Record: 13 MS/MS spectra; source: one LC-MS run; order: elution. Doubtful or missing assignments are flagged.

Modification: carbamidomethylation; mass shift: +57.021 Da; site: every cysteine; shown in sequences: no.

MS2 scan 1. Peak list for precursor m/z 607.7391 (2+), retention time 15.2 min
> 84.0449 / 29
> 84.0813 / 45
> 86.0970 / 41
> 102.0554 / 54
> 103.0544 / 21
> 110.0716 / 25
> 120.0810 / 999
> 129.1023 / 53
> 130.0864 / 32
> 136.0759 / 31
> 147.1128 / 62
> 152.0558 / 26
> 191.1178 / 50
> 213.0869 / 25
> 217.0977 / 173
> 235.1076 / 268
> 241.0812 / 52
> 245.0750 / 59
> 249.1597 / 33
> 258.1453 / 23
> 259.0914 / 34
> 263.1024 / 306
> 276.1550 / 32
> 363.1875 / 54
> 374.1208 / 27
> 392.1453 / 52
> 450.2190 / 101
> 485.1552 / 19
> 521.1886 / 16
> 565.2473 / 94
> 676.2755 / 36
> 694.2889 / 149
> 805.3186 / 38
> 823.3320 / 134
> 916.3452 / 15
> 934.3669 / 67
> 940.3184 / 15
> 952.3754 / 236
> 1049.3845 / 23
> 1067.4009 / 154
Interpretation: FDEEEDSSEK
Confidence in the match: 0.99
Peaks accounted for:
147.1128  y1
276.1550  y2
363.1875  y3
450.2190  y4
565.2473  y5
694.2889  y6
823.3320  y7
952.3754  y8
1067.4009  y9
263.1024  b2
392.1453  b3
521.1886  b4
129.1023  y1-H2O
130.0864  y1-NH3
258.1453  y2-H2O
676.2755  y6-H2O
805.3186  y7-H2O
934.3669  y8-H2O
1049.3845  y9-H2O
235.1076  a2
241.0812  internal-EE-H2O
245.0750  internal-DE
259.0914  internal-EE
374.1208  internal-DEE
84.0449  Imm-E-H2O
84.0813  Imm-K-NH3
102.0554  Imm-E
120.0810  Imm-F

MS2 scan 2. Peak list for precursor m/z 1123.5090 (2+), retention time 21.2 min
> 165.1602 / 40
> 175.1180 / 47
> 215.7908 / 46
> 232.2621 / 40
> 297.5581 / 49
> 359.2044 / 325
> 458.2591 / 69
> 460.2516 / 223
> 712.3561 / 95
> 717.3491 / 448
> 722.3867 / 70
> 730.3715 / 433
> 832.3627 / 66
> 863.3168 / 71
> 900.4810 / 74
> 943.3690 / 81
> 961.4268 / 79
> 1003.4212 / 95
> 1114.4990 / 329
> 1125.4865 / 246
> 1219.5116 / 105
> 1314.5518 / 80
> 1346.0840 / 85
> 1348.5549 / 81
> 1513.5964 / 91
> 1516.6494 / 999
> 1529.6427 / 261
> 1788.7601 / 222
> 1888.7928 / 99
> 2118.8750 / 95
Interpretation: KLSEGSQPAEEEEDQETPSR
Confidence in the match: 0.90
Peaks accounted for:
175.1180  y1
359.2044  y3
460.2516  y4
717.3491  y6
961.4268  y8
1219.5116  y10
1348.5549  y11
1516.6494  y13
1788.7601  y16
458.2591  b4
730.3715  b7
1529.6427  b14
712.3561  b7-H2O
1114.4990  prec-H2O^2

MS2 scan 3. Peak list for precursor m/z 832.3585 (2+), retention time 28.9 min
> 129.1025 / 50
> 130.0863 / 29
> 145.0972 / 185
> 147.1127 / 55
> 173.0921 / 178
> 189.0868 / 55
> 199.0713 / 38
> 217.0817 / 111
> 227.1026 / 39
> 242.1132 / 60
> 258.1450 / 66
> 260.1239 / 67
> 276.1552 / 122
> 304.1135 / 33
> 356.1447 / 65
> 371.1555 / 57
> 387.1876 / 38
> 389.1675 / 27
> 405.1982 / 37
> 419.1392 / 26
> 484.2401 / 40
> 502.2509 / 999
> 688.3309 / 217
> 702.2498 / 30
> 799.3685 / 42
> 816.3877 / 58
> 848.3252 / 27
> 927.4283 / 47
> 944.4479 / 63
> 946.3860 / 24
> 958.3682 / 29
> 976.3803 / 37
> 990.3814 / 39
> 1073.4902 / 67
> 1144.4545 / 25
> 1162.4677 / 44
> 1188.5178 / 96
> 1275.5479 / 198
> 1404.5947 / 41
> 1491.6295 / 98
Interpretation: TASESDEQQWPEEK
Confidence in the match: 0.99
Peaks accounted for:
147.1127  y1
276.1552  y2
405.1982  y3
502.2509  y4
688.3309  y5
816.3877  y6
944.4479  y7
1073.4902  y8
1188.5178  y9
1275.5479  y10
1404.5947  y11
1491.6295  y12
173.0921  b2
260.1239  b3
389.1675  b4
848.3252  b8
976.3803  b9
1162.4677  b10
129.1025  y1-H2O
130.0863  y1-NH3
258.1450  y2-H2O
387.1876  y3-H2O
484.2401  y4-H2O
799.3685  y6-NH3
927.4283  y7-NH3
242.1132  b3-H2O
371.1555  b4-H2O
958.3682  b9-H2O
1144.4545  b10-H2O
145.0972  a2
189.0868  internal-SE-CO
199.0713  internal-SE-H2O
217.0817  internal-SE
227.1026  internal-PE
304.1135  internal-SES
356.1447  internal-PEE
419.1392  internal-SESD

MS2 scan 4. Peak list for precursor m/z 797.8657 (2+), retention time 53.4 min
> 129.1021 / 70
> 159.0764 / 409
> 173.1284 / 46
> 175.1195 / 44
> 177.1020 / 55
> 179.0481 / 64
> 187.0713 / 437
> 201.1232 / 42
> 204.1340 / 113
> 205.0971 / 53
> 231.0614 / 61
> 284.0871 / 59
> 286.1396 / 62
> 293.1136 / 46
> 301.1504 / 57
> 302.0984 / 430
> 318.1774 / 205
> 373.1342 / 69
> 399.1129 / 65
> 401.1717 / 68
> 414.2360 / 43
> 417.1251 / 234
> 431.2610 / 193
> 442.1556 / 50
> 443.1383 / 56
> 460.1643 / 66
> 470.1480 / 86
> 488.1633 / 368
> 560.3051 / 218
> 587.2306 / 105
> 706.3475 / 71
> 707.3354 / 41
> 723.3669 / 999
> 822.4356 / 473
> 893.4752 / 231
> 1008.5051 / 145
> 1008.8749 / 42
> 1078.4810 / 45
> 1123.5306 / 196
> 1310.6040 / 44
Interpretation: [Acetyl]-SRDADDAVYELNGK
Confidence in the match: 0.90
Peaks accounted for:
204.1340  y2
318.1774  y3
431.2610  y4
560.3051  y5
723.3669  y6
822.4356  y7
893.4752  y8
1008.5051  y9
1123.5306  y10
401.1717  b3
129.1021  y1-H2O
301.1504  y3-NH3
414.2360  y4-NH3
706.3475  y6-NH3
159.0764  internal-DA-CO
187.0713  internal-DA
231.0614  internal-DD
286.1396  internal-DAV
293.1136  internal-YE
302.0984  internal-DAD
373.1342  internal-ADDA
417.1251  internal-DADD

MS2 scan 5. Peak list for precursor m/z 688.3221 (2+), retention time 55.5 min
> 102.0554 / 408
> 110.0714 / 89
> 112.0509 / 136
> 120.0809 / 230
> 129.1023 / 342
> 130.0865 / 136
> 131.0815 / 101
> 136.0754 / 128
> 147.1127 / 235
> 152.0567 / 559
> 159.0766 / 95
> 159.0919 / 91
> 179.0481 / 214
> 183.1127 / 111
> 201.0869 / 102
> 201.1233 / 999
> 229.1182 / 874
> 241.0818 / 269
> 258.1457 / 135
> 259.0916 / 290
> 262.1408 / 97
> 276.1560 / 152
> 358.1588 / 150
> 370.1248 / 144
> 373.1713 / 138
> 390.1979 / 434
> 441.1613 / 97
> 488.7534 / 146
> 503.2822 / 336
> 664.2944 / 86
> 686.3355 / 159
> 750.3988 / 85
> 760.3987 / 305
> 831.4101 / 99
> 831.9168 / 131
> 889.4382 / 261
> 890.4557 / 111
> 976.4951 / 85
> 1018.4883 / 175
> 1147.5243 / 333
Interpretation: VEEEEAWINEK
Confidence in the match: 0.99
Peaks accounted for:
147.1127  y1
276.1560  y2
390.1979  y3
503.2822  y4
760.3987  y6
889.4382  y7
1018.4883  y8
1147.5243  y9
229.1182  b2
358.1588  b3
129.1023  y1-H2O
130.0865  y1-NH3
258.1457  y2-H2O
373.1713  y3-NH3
201.1233  a2
201.0869  internal-EA
241.0818  internal-EE-H2O
259.0916  internal-EE
102.0554  Imm-E
159.0919  Imm-W

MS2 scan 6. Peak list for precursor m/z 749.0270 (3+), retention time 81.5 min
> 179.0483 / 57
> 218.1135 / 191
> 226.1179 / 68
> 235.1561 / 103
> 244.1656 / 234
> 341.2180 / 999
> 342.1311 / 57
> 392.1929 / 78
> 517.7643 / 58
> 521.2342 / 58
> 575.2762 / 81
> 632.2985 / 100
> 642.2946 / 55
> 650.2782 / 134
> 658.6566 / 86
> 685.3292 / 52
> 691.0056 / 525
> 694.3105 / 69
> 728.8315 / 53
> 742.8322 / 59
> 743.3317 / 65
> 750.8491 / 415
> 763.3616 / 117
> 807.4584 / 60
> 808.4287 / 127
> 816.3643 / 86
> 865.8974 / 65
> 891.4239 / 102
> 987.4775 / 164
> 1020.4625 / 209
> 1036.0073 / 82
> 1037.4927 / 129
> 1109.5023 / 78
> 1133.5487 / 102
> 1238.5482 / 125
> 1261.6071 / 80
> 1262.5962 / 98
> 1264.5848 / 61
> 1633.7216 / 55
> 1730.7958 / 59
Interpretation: SSPPQIKDEPEDDGYFVPPK
Confidence in the match: 0.90
Peaks accounted for:
244.1656  y2
341.2180  y3
1037.4927  y9
632.2985  y11^2
987.4775  y17^2
658.6566  y17^3
1036.0073  y18^2
691.0056  y18^3
1020.4625  y9-NH3
342.1311  internal-DEP

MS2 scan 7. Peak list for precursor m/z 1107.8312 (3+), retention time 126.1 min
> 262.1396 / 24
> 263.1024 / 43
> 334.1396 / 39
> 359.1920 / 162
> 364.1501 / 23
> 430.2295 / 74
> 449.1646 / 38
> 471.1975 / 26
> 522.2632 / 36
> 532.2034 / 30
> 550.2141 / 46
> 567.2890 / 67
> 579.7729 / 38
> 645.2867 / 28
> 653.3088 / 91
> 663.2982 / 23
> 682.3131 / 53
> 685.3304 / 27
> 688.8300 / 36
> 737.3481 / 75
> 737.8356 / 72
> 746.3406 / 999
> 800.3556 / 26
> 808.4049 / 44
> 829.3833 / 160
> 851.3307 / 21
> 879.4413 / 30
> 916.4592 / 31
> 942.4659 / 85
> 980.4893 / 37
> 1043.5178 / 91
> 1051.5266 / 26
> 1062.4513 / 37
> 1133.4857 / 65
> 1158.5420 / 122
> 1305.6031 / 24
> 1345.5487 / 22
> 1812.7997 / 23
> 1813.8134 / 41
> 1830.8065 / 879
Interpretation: ELTTTTEM[Oxidation]MMGRFERDAFDTLFDHAPDK
Confidence in the match: 0.35
Next best: ELTTTTEMM[Oxidation]MGRFERDAFDTLFDHAPDK - 0.30; ELTTTTEMMM[Oxidation]GRFERDAFDTLFDHAPDK - 0.25
Peaks accounted for (best match):
262.1396  y2
359.1920  y3
430.2295  y4
567.2890  y5
682.3131  y6
829.3833  y7
942.4659  y8
1043.5178  y9
522.2632  y9^2
1158.5420  y10
579.7729  y10^2
1305.6031  y11
653.3088  y11^2
688.8300  y12^2
746.3406  y13^2
1830.8065  b15
1812.7997  b15-H2O
263.1024  internal-FD
334.1396  internal-DAF
364.1501  internal-FDT
449.1646  internal-DAFD
471.1975  internal-FDHA
1813.8134  b15-H2O+i

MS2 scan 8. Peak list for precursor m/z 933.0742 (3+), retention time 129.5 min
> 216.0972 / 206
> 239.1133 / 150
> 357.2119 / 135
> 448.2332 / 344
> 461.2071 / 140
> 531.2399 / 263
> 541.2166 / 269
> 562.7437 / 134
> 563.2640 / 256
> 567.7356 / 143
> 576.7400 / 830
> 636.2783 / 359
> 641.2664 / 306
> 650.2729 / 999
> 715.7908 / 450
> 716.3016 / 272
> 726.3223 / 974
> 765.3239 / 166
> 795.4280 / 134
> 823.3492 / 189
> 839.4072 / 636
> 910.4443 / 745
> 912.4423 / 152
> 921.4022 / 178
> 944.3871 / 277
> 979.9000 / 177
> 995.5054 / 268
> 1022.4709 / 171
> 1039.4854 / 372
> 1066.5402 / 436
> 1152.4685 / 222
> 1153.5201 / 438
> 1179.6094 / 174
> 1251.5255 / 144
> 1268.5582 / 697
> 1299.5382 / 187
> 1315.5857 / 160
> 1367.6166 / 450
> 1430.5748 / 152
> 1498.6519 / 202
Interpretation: HTTLEHSDCAFMVDNEAIYDICR
Confidence in the match: 0.99
Peaks accounted for:
448.2332  y3
563.2640  y4
726.3223  y5
839.4072  y6
910.4443  y7
1039.4854  y8
1153.5201  y9
1268.5582  y10
1367.6166  y11
1498.6519  y12
239.1133  b2
921.4022  b8
461.2071  b8^2
541.2166  b9^2
1152.4685  b10
576.7400  b10^2
1299.5382  b11
650.2729  b11^2
1430.5748  b12
715.7908  b12^2
765.3239  b13^2
944.3871  b16^2
979.9000  b17^2
1022.4709  y8-NH3
1251.5255  y10-NH3
567.7356  b10-H2O^2
641.2664  b11-H2O^2

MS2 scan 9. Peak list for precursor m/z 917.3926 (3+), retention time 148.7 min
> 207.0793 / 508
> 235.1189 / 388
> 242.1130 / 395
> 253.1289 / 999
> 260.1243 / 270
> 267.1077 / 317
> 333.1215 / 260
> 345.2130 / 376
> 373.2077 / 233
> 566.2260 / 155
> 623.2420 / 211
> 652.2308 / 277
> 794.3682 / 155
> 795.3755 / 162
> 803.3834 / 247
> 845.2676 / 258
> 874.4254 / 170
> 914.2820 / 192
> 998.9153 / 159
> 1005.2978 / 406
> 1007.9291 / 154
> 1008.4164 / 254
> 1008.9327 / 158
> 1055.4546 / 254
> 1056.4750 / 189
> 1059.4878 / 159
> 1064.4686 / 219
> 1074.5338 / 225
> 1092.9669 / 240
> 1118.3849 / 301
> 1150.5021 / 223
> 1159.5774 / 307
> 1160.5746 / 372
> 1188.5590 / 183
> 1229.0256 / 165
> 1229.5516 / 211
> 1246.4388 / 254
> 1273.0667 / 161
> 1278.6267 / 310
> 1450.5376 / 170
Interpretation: HESESCDCLQGFQIVHSLGGGTGSGM
Confidence in the match: 0.99
Peaks accounted for:
207.0793  y2
566.2260  y7
623.2420  y8
1059.4878  y12
267.1077  b2
845.2676  b7
1005.2978  b8
1118.3849  b9
1246.4388  b10
652.2308  b11^2
1450.5376  b12
1007.9291  b17^2
1064.4686  b18^2
1092.9669  b19^2
1229.0256  b23^2
333.1215  y4-H2O
998.9153  b17-H2O^2
1055.4546  b18-H2O^2

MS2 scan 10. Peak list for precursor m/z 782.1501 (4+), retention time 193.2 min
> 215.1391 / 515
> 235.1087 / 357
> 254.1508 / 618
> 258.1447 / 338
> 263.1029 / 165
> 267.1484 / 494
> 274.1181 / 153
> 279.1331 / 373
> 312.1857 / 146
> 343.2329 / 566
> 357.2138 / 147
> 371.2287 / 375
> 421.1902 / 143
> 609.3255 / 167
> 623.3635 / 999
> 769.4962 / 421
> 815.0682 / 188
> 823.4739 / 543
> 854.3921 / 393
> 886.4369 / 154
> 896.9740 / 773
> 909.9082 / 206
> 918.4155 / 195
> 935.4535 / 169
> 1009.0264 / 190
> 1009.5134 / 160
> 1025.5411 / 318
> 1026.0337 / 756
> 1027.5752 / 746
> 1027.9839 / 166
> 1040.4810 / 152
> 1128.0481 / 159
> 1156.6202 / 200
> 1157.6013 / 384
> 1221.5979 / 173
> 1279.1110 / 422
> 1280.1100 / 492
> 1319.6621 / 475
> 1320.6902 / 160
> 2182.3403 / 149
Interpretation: LTGVVVDSGDGVTHICPVYEGFSLPHLTR
Confidence in the match: 0.90
Peaks accounted for:
623.3635  y5
312.1857  y5^2
823.4739  y7
1027.5752  y9
1156.6202  y10
1319.6621  y11
1221.5979  y22^2
1279.1110  y23^2
215.1391  b2
371.2287  b4
886.4369  y15-NH3^2
254.1508  b3-H2O
343.2329  a4
258.1447  internal-TGV
357.2138  internal-TGVV

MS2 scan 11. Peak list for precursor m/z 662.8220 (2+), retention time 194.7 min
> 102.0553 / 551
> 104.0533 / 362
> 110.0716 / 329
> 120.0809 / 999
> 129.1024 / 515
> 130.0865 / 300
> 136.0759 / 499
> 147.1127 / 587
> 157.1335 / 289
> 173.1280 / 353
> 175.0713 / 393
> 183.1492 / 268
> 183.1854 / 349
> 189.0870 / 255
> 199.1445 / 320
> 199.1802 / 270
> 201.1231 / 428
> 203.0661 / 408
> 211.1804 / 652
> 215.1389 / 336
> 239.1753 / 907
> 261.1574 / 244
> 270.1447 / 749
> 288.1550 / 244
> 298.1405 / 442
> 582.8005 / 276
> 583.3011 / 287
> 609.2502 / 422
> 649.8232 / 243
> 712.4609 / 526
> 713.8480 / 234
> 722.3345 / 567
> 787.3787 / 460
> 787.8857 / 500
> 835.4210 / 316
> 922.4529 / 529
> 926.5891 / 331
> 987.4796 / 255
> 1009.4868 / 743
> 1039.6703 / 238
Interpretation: DSLSSLLDDMTK
Confidence in the match: 0.99
Peaks accounted for:
147.1127  y1
609.2502  y5
722.3345  y6
835.4210  y7
922.4529  y8
1009.4868  y9
203.0661  b2
129.1024  y1-H2O
130.0865  y1-NH3
298.1405  b3-H2O
175.0713  a2
288.1550  a3
104.0533  Imm-M

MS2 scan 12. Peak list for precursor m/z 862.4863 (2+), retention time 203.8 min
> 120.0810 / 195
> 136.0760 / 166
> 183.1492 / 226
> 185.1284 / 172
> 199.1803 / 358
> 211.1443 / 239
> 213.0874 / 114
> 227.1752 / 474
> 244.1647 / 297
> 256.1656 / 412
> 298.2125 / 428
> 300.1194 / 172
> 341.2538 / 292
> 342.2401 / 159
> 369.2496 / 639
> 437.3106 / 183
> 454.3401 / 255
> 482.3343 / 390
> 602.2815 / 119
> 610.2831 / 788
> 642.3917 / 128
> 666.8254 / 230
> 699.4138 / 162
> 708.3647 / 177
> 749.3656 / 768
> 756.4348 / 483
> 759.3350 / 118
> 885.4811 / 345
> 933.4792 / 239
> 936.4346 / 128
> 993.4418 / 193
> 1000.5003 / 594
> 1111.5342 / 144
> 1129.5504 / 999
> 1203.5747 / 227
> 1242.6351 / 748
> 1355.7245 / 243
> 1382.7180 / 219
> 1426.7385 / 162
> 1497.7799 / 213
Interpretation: LLAALLEDEGGSGRPLL
Confidence in the match: 0.99
Peaks accounted for:
342.2401  y3
642.3917  y6
699.4138  y7
756.4348  y8
885.4811  y9
1000.5003  y10
1129.5504  y11
1242.6351  y12
1355.7245  y13
1426.7385  y14
1497.7799  y15
227.1752  b2
298.2125  b3
369.2496  b4
482.3343  b5
1382.7180  b14
1111.5342  y11-H2O
199.1803  a2
341.2538  a4
454.3401  a5
183.1492  internal-PL-CO
185.1284  internal-LA
211.1443  internal-PL
256.1656  internal-LAA

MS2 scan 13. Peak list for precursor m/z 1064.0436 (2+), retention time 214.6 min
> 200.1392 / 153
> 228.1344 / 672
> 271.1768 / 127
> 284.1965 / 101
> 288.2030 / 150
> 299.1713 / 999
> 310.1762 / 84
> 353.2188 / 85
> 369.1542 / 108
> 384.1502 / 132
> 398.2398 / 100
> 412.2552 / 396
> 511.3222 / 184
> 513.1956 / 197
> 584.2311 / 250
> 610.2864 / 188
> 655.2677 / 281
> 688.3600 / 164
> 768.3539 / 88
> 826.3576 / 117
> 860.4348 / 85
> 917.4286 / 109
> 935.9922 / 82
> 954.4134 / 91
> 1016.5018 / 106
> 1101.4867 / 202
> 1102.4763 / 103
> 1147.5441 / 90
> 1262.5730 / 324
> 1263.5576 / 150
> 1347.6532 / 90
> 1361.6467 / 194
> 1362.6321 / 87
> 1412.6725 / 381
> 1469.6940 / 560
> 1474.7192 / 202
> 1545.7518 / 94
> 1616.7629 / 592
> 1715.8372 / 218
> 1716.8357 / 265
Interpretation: NLAIVFGPTLFQTDGQDYK
Confidence in the match: 0.99
Peaks accounted for:
310.1762  y2
610.2864  y5
826.3576  y7
954.4134  y8
1101.4867  y9
1412.6725  y12
1469.6940  y13
1616.7629  y14
1715.8372  y15
228.1344  b2
299.1713  b3
412.2552  b4
511.3222  b5
200.1392  a2
271.1768  a3
284.1965  internal-AIV
1716.8357  y15+i

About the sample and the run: This sample is of Homo sapiens origin. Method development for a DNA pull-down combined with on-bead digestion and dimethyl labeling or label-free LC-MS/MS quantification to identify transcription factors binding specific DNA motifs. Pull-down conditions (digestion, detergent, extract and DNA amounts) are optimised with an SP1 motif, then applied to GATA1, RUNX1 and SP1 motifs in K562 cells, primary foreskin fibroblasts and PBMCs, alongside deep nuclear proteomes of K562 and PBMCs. Sample conditions: material: peripheral blood mononuclear cell nuclear extract; treatment: none (nuclear proteome); extract: nuclear extract, FASP digest; method: label-free, SAX fractionation; fraction: SAX pH 3. Fragmented using HCD.